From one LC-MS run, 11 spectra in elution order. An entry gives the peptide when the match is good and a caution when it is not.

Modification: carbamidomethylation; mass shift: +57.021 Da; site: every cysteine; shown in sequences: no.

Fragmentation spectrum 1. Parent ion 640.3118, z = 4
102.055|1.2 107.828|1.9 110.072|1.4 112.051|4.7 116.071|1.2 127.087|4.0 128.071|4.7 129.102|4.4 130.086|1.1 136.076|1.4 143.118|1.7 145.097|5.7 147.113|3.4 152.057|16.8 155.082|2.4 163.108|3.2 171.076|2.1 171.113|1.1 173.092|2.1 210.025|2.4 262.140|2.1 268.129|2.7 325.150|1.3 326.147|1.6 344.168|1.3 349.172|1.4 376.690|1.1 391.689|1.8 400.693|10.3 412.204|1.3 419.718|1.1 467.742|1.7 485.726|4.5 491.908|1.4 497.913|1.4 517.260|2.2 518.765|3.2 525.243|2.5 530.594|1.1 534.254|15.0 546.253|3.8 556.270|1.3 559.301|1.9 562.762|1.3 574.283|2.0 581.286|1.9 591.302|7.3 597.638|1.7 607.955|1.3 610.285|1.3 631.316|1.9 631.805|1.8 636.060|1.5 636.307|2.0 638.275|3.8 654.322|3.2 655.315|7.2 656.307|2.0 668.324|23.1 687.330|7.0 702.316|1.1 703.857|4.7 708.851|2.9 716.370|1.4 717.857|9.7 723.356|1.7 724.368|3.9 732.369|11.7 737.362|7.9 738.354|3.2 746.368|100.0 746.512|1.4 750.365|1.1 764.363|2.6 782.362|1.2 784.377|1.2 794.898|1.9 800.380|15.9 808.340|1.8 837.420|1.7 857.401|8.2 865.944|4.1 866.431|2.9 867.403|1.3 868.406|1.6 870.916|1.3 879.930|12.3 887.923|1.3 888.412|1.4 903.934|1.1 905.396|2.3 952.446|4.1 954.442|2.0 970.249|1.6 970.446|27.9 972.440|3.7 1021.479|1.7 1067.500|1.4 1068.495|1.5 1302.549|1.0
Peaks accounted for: immonium E (102.055), a2 (127.087), y1-H2O (129.102), y1-NH3 (130.086), y1 (147.113), b2 (155.082), P(+15.99)G internal (171.076), GPP(+15.99) internal (268.129), GPP(+15.99)G internal (325.150), y7++ (344.168), b8++ (376.690), y8-H2O++ (391.689), y8++ (400.693), b9++ (412.204), y10++ (485.726), b16+++ (497.913), y5 (517.260), b11++ (518.765), y11-H2O++ (525.243), y11++ (534.254), y6-H2O (556.270), y12++ (562.762), y6 (574.283), p-NH3++++ (636.060), p-NH3++++ M+1 (636.307), y21+++ (654.322), b7 (655.315), b14++ (668.324), y7 (687.330), b15-H2O++ (708.851), b15++ (717.857), b16-H2O++ (737.362), b16++ (746.368), y8-H2O (782.362), b17++ (794.898), y8 (800.380), y9 (857.401), y18++ (868.406), b19-H2O++ (870.916), b19++ (879.930), y19++ (903.934), y10 (970.446), b22++ (1021.479), y11 (1067.500), y11 M+1 (1068.495)
Best hit: GPRGETGPAGRP(+15.99)GEVGPP(+15.99)GP(+15.99)P(+15.99)GP(+15.99)AGEK
Certainty: more likely than not
Close rivals: none

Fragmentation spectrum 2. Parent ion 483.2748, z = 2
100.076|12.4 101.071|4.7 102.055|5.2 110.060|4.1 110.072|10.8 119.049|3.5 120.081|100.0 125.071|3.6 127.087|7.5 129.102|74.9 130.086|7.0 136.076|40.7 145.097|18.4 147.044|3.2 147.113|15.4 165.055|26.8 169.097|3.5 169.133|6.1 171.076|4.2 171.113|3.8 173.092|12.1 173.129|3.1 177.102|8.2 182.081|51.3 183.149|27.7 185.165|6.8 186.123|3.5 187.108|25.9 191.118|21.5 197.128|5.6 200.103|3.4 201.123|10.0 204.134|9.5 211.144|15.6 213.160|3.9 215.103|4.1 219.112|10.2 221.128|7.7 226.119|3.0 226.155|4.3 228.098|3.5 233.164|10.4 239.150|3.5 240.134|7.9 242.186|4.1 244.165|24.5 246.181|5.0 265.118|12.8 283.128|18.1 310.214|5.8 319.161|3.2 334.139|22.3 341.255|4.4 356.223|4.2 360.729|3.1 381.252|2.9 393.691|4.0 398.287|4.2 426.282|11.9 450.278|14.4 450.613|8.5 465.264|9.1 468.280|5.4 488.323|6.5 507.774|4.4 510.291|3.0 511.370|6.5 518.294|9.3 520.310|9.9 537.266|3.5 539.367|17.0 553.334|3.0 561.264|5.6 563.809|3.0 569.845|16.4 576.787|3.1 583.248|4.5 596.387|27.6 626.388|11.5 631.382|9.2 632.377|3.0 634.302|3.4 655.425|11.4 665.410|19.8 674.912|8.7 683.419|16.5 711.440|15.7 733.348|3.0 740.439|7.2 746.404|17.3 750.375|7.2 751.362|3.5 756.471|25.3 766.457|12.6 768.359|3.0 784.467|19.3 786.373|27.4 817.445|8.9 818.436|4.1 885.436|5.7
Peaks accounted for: immonium Y (136.076), y1 (182.081), b2-NH3 (239.150), y2-H2O (265.118), y2 (283.128), a4 (398.287), b4 (426.282), a5 (511.370), b5 (539.367), b6 (596.387), a7 (655.425), b7-H2O (665.410), b7 (683.419), a8 (756.471), b8-H2O (766.457), b8 (784.467)
Best hit: VRAVIGSTY
Certainty: almost certain
Close rivals: none
Precursor mass error: +0.9 ppm
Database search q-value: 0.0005

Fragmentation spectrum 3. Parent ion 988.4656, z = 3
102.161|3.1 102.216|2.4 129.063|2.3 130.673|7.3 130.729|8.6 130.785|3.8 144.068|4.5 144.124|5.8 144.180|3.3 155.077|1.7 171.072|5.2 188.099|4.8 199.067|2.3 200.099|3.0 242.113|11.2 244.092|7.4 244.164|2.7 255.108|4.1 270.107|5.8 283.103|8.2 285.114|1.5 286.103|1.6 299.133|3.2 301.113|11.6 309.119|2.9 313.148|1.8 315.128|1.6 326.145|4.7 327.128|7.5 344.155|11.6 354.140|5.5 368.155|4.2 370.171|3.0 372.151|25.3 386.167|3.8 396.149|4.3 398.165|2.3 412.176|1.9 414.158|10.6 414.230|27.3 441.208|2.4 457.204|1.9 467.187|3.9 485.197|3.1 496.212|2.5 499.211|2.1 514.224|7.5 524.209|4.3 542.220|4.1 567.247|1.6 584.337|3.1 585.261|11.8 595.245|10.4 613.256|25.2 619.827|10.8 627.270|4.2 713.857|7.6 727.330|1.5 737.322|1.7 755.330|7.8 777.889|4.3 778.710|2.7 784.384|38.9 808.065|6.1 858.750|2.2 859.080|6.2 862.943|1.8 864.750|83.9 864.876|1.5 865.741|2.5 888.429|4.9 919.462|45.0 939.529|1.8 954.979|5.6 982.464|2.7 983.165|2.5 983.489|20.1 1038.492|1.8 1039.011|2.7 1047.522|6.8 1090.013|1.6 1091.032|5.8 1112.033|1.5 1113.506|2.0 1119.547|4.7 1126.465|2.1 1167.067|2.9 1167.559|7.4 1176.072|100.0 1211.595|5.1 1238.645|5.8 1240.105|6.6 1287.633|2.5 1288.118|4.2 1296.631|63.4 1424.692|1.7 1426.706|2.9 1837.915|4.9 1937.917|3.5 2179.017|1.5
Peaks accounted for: GAP(+15.99) internal (242.113), b3 (244.092), y2 (244.164), b4-H2O (283.103), GAP(+15.99)G internal (299.133), b4 (301.113), AGAP(+15.99) internal (313.148), DAGA internal (315.128), a5 (344.155), b5-H2O (354.140), QGAP(+15.99) internal (370.171), b5 (372.151), P(+15.99)GSQ internal (386.167), y4 (414.230), a6 (457.204), b6-H2O (467.187), b6 (485.197), P(+15.99)GAP(+15.99)GS internal (499.211), a7 (514.224), b7-H2O (524.209), b7 (542.220), y6 (584.337), a8 (585.261), b8-H2O (595.245), b8 (613.256), y13++ (619.827), y15++ (713.857), y16++ (777.889), y18++ (862.943), y19++ (919.462), y10 (939.529), y20++ (954.979), p-H2O+++ (982.464), y21++ (983.489), y22-NH3++ (1039.011), y22++ (1047.522), y23++ (1091.032), y24++ (1119.547), b14 (1126.465), y25-H2O++ (1167.067), y25-NH3++ (1167.559), y25++ (1176.072), y26++ (1211.595), y13 (1238.645), y27++ (1240.105), y28-NH3++ (1288.118), y28++ (1296.631), y15 (1426.706), y19 (1837.915)
Best hit: GDAGAP(+15.99)GAP(+15.99)GSQGAP(+15.99)GLQGMP(+15.99)GERGAAGLP(+15.99)GPK
Certainty: more likely than not
Close rivals: none

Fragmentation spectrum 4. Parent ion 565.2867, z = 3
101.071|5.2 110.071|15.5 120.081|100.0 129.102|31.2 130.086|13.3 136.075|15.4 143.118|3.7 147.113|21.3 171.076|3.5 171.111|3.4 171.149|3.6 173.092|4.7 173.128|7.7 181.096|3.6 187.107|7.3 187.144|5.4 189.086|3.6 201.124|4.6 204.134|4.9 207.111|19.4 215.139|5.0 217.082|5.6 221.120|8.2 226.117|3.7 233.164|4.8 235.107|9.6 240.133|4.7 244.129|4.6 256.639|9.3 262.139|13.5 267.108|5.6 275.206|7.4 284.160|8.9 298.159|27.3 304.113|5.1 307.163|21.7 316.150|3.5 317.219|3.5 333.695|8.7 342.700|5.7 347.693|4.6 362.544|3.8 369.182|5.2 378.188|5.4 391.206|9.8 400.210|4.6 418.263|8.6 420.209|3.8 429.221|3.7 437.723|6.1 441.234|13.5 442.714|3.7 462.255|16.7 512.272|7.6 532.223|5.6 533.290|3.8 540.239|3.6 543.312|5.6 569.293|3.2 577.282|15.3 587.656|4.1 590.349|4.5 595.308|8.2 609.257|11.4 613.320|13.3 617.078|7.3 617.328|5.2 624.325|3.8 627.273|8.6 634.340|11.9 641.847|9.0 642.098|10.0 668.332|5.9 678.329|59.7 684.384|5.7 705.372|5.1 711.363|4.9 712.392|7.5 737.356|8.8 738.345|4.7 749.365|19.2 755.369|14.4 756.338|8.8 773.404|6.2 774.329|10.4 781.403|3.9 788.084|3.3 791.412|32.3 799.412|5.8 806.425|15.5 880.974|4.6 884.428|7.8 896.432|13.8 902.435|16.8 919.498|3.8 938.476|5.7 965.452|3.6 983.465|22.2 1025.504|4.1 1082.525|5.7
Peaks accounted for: immonium H (110.071), immonium F (120.081), y1-H2O (129.102), y1-NH3 (130.086), y1 (147.113), y2-H2O (244.129), y2 (262.139), TDS internal (304.113), DSL internal (316.150), b7-H2O++ (369.182), b7++ (378.188), b8-H2O++ (442.714), y4 (462.255), y5 (577.282), b6 (668.332), y6 (678.329), b7-H2O (737.356), b7-NH3 (738.345), b7 (755.369), y7-H2O (773.404), y7 (791.412), b8-H2O (884.428), b8 (902.435), y8 (938.476), y9 (1025.504)
Best hit: KHETTASFLTDSLDK at M+1
Certainty: almost certain
Close rivals: none
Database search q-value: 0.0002

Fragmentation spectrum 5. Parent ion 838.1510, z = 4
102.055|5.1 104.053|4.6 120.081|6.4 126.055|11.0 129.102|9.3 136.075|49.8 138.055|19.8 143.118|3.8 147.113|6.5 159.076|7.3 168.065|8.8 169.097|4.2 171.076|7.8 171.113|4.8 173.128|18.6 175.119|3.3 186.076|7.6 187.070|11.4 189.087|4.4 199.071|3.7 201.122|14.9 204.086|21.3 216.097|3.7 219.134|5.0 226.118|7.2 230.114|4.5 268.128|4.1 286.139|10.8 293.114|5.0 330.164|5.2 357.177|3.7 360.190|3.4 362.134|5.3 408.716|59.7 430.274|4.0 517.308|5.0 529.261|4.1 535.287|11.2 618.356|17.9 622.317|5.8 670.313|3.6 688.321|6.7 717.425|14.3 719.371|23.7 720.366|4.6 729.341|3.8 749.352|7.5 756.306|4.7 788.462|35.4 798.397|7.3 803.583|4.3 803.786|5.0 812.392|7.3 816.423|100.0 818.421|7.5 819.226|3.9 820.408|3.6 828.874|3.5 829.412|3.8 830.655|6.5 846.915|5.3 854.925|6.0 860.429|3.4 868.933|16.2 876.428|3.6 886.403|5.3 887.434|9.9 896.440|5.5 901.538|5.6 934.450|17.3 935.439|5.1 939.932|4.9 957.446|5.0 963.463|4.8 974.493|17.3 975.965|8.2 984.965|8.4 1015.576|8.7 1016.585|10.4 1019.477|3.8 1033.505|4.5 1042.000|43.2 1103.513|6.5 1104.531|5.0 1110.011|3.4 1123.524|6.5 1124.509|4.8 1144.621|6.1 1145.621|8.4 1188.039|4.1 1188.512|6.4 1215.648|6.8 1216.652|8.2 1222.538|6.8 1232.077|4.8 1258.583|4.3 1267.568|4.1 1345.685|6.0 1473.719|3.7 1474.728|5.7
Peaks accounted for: immonium E (102.055), immonium M (104.053), y1-H2O (129.102), immonium Y (136.075), a2 (143.118), y1 (147.113), SA internal (159.076), AP internal (169.097), b2 (171.113), EG internal (187.070), TN internal (216.097), PQ internal (226.118), TQ internal (230.114), YE internal (293.114), y6++ (360.190), y7++ (408.716), b5 (529.261), y4 (535.287), y5 (622.317), y6 (719.371), b19+++ (749.352), b14++ (812.392), y7 (816.423), b15-NH3++ (860.429), b15++ (868.933), b16++ (934.450), y9 (974.493), b17-H2O++ (975.965), b18++ (1042.000), b19++ (1123.524), b20++ (1188.039), b22-NH3++ (1258.583)
Best hit: VATQEGKEITCRSYLMTNYESAPPSPQYK at M+1
Certainty: almost certain
Close rivals: none
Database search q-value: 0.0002

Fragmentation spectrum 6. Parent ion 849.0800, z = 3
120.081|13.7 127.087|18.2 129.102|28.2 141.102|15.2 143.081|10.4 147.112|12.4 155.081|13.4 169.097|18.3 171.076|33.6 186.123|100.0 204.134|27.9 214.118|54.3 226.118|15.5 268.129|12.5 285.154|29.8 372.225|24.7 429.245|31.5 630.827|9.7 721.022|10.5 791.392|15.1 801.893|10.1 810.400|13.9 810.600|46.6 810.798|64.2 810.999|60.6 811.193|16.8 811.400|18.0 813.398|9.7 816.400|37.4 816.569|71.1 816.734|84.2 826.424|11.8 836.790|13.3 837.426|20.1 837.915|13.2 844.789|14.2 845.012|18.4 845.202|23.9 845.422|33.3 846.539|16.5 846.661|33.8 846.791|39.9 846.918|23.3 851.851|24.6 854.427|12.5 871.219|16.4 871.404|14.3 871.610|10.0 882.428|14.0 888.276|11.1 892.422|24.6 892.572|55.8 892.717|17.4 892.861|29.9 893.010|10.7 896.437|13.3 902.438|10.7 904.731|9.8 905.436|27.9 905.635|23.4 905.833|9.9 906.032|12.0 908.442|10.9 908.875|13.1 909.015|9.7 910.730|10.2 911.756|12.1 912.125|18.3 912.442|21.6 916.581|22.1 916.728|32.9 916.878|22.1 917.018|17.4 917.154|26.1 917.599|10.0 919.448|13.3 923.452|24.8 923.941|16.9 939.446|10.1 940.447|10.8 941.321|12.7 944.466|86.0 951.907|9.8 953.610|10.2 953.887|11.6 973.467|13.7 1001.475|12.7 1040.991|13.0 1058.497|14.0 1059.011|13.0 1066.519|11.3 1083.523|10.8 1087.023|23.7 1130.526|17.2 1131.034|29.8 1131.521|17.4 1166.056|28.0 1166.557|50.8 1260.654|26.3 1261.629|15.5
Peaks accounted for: y1-H2O (129.102), y1 (147.112), a2 (186.123), b2 (214.118), b3-NH3 (268.129), b3 (285.154), y11++ (630.827), y15++ (837.426), b11 (871.404), y17++ (923.452), y8-NH3 (944.466), y19++ (1001.475), y21++ (1058.497), y22++ (1087.023), y23++ (1130.526), y23++ M+1 (1131.034), y24++ (1166.056), y24++ M+1 (1166.557), y11 (1260.654)
Best hit: NVASGGGGVGDGVQEPTTGNWRGMLK at M+1
Certainty: highly likely
Close rivals: none
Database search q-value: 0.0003

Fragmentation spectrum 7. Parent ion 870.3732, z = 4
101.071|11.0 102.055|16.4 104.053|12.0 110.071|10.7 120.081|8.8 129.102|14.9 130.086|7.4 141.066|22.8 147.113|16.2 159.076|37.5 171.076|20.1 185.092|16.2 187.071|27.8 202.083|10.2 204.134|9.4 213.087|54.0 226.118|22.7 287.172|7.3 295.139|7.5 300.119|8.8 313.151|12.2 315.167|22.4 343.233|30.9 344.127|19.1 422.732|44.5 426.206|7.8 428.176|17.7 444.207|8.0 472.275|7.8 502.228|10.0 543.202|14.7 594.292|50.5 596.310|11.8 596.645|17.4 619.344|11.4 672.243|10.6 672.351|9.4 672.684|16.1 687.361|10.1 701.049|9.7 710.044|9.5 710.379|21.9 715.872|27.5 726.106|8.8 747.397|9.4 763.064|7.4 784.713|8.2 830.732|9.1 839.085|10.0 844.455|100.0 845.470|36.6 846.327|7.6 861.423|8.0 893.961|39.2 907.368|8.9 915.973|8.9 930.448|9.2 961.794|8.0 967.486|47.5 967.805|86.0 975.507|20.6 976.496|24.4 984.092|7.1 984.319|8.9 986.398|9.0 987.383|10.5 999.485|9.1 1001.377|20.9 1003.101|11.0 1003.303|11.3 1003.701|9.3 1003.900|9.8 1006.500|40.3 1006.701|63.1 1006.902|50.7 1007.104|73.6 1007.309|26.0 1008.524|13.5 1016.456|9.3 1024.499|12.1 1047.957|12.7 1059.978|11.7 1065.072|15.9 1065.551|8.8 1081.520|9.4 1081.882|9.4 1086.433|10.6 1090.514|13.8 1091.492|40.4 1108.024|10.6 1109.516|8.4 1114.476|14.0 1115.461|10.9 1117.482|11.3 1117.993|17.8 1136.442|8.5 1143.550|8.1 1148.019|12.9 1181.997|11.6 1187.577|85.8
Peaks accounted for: a2 (101.071), immonium E (102.055), immonium M (104.053), immonium F (120.081), y1-H2O (129.102), y1-NH3 (130.086), y1 (147.113), SGG internal (202.083), b3 (226.118), b4-H2O (295.139), DSP internal (300.119), b4 (313.151), SGGI internal (315.167), y3 (343.233), PDM internal (344.127), y7++ (422.732), PDRG internal (426.206), PSQD internal (428.176), y4 (472.275), PQFE internal (502.228), PSQDD internal (543.202), y10++ (594.292), y5 (619.344), PSQDDE internal (672.243), y6 (747.397), y7 (844.455), b18++ (907.368), y8 (975.507), b11 (1001.377), y18++ (1016.456), y19++ (1059.978), b22-NH3++ (1086.433), y9 (1090.514), b12 (1114.476), y20++ (1117.482), y20++ M+1 (1117.993), b23-H2O++ (1136.442), y21++ (1181.997), y10 (1187.577)
Best hit: GAPSQDDESGGIEDSPDRGACSTPDMPQFEPVK at M+2
Certainty: highly likely
Close rivals: GAPSQ(+0.98)DDESGGIEDSPDRGACSTPDMPQFEPVK at M+1 [less likely]
The extra dalton could be deamidation or an isotope peak.
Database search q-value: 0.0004

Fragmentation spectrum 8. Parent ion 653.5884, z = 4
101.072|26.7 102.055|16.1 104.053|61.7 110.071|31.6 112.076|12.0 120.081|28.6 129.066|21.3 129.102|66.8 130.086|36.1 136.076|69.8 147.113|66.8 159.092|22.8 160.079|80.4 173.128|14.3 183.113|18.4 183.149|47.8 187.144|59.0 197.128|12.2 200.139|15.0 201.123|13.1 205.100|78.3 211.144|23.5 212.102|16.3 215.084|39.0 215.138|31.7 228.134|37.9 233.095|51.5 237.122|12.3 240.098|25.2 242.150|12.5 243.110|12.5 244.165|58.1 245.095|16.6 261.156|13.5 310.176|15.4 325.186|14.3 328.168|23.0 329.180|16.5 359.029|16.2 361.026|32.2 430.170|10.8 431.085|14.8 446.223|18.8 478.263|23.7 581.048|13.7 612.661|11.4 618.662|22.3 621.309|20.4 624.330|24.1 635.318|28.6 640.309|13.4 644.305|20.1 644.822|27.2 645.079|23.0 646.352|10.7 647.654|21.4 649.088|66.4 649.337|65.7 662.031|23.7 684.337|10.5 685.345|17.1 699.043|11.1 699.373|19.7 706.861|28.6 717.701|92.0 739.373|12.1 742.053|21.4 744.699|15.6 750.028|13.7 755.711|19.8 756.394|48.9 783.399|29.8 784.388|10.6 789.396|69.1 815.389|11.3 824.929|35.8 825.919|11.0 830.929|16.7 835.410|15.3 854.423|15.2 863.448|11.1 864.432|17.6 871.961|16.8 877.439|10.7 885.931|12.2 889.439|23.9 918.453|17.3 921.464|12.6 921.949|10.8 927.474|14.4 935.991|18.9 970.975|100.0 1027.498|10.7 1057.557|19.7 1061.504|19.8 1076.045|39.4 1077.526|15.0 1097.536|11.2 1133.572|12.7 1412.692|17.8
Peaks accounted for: immonium E (102.055), immonium M (104.053), immonium H (110.071), y1-H2O (129.102), y1-NH3 (130.086), immonium Y (136.076), y1 (147.113), a2 (205.100), b2-H2O (215.084), b2 (233.095), y2 (310.176), INP internal (325.186), b3-H2O (328.168), TIN internal (329.180), YEH internal (430.170), y4 (478.263), PIYEH internal (640.309), y16+++ (647.654), y17+++ (685.345), y12++ (706.861), y18+++ (717.701), PIYEHV internal (739.373), y19+++ (755.711), y13++ (756.394), y14++ (824.929), y7 (877.439), y15++ (889.439), y16++ (970.975), y18++ (1076.045), y12 (1412.692)
Best hit: MTINPIYEHVGYTTLNREPAYK at M+1
Certainty: highly likely
Close rivals: MTIN(+0.98)PIYEHVGYTTLNREPAYK [less likely]
The extra dalton could be deamidation or an isotope peak.
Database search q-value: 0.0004

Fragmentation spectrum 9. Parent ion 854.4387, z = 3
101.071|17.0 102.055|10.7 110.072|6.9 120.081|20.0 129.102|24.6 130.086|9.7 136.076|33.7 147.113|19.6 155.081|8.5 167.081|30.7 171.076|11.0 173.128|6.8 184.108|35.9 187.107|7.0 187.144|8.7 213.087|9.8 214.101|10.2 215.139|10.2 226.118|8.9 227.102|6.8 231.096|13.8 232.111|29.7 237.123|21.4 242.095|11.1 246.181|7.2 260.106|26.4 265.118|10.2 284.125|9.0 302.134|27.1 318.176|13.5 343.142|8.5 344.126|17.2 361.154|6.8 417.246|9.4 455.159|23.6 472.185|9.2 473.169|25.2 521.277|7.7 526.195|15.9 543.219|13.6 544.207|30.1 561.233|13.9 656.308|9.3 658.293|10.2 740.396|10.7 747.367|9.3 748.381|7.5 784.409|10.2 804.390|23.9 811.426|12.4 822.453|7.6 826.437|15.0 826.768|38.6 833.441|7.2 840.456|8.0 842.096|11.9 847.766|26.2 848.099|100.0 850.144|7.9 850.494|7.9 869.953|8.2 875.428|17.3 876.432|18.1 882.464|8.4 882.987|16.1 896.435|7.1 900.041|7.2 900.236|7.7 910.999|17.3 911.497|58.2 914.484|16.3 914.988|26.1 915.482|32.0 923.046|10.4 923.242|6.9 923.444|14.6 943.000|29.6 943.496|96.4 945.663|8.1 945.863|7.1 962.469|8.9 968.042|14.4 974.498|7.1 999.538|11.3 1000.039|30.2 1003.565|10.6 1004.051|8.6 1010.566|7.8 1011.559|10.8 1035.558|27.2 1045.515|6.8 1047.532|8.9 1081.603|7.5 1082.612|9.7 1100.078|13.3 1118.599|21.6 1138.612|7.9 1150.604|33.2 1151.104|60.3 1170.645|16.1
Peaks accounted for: a1 (101.071), immonium E (102.055), y1-H2O (129.102), y1-NH3 (130.086), y1 (147.113), AGP internal (226.118), a2 (232.111), b2-H2O (242.095), y2 (246.181), b2 (260.106), GPE internal (284.125), TEA internal (302.134), b3-H2O (343.142), b3-NH3 (344.126), b3 (361.154), b4-H2O (472.185), b4-NH3 (473.169), y4 (521.277), b5-H2O (543.219), b5-NH3 (544.207), b5 (561.233), b6-H2O (656.308), y7-CH4SO (740.396), y6 (747.367), b14-H2O++ (748.381), y7 (804.390), y8-CH4SO (811.426), b16-H2O++ (833.441), p-NH3+++ (847.766), p-NH3+++ M+1 (848.099), y8 (875.428), y8 M+1 (876.432), y18-CH4SO++ (910.999), y18-CH4SO++ M+1 (911.497), y17++ (914.484), y17++ M+1 (914.988), y17++ M+2 (915.482), y18++ (943.000), y18++ M+1 (943.496), y9 (974.498), y19++ (999.538), y19++ M+1 (1000.039)
Best hit: QMTEAIGPSTIRDLAVAGPEM(+15.99)QVK at M+3
Certainty: almost certain
Close rivals: none
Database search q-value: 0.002

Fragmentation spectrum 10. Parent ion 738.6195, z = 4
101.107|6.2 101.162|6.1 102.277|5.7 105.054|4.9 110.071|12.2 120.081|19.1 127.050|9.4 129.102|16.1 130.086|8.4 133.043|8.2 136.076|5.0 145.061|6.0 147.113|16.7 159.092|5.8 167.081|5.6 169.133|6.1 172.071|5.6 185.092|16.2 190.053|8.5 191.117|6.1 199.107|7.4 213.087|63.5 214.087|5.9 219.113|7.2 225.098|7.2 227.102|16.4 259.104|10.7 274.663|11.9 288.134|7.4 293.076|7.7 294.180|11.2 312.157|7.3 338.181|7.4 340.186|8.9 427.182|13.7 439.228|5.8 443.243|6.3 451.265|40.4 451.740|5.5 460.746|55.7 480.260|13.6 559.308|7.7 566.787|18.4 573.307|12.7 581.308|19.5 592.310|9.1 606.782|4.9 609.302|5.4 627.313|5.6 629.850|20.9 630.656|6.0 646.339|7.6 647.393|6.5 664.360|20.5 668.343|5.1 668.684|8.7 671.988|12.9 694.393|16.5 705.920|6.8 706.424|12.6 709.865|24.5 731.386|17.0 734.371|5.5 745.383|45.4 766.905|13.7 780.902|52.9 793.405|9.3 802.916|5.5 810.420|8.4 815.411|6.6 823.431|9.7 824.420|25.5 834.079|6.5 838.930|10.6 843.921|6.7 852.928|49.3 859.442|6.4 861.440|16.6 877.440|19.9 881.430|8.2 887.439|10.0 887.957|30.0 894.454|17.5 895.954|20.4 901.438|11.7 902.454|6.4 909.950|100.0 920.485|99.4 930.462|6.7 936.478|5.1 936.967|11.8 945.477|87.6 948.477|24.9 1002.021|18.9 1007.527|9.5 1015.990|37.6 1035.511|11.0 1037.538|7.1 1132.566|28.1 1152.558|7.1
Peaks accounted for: immonium K (101.107), immonium F (120.081), SG-H2O internal (127.050), y1-H2O (129.102), y1-NH3 (130.086), immonium C(cam) (133.043), SG internal (145.061), y1 (147.113), immonium W (159.092), GN internal (172.071), PD-CO internal (185.092), PE-CO internal (199.107), PD internal (213.087), PE internal (227.102), SGN internal (259.104), TW internal (288.134), y2 (294.180), PEI internal (340.186), y7-H2O++ (451.740), y7++ (460.746), y3 (480.260), y9++ (566.787), b10++ (573.307), y4 (581.308), PEITW internal (627.313), b11++ (629.850), y5 (694.393), b12++ (709.865), b13++ (745.383), b14++ (780.902), b15-H2O++ (815.411), y6 (823.431), b15++ (824.420), b16-H2O++ (843.921), b16++ (852.928), b17-NH3++ (901.438), b17++ (909.950), y7 (920.485), b19++ (1015.990), y8 (1035.511), y9 (1132.566)
Best hit: VVERTRTATMLCAASGNPDPEITWFK at M+1
Certainty: almost certain
Close rivals: none
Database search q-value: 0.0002

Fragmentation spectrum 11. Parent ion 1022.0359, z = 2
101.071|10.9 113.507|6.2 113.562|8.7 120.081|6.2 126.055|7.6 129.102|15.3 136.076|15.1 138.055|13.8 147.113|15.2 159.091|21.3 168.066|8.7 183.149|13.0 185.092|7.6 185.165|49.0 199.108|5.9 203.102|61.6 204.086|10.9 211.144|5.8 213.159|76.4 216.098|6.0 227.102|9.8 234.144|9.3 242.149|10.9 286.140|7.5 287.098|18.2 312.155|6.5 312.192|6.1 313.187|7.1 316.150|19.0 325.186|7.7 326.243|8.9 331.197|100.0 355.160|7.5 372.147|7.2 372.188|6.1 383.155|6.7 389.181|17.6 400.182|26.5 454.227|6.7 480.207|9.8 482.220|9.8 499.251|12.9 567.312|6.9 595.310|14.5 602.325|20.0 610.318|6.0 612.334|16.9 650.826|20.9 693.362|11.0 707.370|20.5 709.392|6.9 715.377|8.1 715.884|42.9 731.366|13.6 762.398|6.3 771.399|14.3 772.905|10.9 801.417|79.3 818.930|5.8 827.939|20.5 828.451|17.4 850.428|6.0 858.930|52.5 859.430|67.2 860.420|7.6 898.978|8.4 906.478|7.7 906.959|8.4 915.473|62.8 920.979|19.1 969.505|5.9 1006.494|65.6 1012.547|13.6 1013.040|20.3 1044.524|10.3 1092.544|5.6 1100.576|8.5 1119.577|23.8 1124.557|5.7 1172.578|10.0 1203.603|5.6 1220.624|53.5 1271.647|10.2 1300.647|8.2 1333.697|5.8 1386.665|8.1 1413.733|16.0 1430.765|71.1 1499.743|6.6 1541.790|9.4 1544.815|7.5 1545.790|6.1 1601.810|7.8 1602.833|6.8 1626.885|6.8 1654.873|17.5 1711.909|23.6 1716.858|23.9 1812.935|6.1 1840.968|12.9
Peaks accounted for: immonium Q (101.071), immonium W (159.091), b2-H2O (185.092), b2 (203.102), y3 (389.181), EQQL internal (499.251), b12++ (650.826), b13++ (707.370), b7 (715.377), b14-H2O++ (762.398), b14++ (771.399), b15-H2O++ (818.930), b15++ (827.939), b8 (828.451), b16++ (920.979), b17++ (969.505), b10 (1044.524), b11 (1172.578), b12 (1300.647), b13 (1413.733), b14 (1541.790), a15 (1626.885), b15 (1654.873)
Best hit: TTGARVELSEQQLQLWPS
Certainty: highly likely
Close rivals: none
Precursor mass error: +6.8 ppm
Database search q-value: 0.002

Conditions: The material is from Homo sapiens. Protease for the digest: trypsin. Spectra were acquired by HCD fragmentation.